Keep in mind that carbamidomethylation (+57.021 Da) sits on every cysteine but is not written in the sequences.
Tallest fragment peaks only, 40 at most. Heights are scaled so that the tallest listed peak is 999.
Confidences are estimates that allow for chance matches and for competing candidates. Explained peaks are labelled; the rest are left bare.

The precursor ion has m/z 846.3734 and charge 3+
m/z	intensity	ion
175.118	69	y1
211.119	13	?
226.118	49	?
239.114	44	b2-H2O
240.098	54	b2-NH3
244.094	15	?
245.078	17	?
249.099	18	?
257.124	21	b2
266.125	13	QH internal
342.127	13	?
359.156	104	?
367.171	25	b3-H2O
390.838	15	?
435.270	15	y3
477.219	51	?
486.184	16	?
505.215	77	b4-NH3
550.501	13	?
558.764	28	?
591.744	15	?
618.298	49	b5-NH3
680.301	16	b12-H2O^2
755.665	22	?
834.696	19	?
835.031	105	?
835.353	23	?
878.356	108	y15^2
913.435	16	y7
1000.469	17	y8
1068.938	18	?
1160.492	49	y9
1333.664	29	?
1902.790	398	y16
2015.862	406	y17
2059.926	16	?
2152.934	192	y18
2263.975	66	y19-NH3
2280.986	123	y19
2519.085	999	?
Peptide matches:
#1 QQQHLFGSNVTDCSGNFCLFR with a sodium ion in place of a proton (+21.982 Da); the site is not settled | highly likely, 90%
Organism: Homo sapiens
Observed mass: 2536.098 Da

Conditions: Taxon: Homo sapiens. The protease here was trypsin. Spectra from Q Exactive. Charge deconvolution was applied to those fragments whose charge was readable.